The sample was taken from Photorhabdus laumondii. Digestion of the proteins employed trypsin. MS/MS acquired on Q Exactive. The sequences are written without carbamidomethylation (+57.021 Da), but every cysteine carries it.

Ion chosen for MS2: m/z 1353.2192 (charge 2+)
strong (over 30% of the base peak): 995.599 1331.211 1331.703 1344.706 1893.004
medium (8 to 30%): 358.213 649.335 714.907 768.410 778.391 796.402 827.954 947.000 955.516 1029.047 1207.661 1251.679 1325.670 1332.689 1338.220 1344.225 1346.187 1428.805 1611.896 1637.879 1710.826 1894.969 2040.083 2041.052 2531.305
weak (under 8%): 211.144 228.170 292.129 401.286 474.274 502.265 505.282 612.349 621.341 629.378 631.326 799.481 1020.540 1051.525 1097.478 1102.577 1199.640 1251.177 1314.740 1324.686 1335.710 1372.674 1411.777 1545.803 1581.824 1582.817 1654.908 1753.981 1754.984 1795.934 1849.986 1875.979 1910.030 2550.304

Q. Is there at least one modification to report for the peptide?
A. Modifications to report: none.

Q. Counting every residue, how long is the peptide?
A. Its length is 24 residues.

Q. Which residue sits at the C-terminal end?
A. Arginine, written R.

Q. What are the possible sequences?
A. GFSPLFFPGTPENYRPVAVNNLLR
Reliability: 0.99

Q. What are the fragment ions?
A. y3 = 401.286 | y5 = 629.378 | y7 = 799.481 | y9 = 995.599 | y12 = 1428.805 | y12++ = 714.907 | y14 = 1654.908 | y14++ = 827.954 | y17 = 1910.030 | y17++ = 955.516 | y18++ = 1029.047 | y19++ = 1102.577 | y21++ = 1207.661 | y22++ = 1251.177 | y23++ = 1324.686 | b3 = 292.129 | b5 = 502.265 | b6 = 649.335 | b7 = 796.402 | b10 = 1051.525 | b15 = 1710.826 | b23 = 2531.305 | y5-NH3 = 612.349 | y12-NH3 = 1411.777 | y14-NH3 = 1637.879 | y16-NH3 = 1795.934 | y17-NH3 = 1893.004 | y17-NH3++ = 947.000 | y18-NH3 = 2040.083 | y18-NH3++ = 1020.540 | b6-H2O = 631.326 | b7-H2O = 778.391 | a5 = 474.274 | a6 = 621.341 | a7 = 768.410 | precursor-NH3++ = 1344.706 | PL internal = 211.144 | PLF internal = 358.213 | PLFF internal = 505.282 | y22++ 13C = 1251.679

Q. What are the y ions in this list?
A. y3, y5, y7, y9, y12, y14, y17, y18, y19, y21, y22 and y23.

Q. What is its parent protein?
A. Glutathione transferase GstA (gstA, A0A6L9JLU7), residues 108 to 131.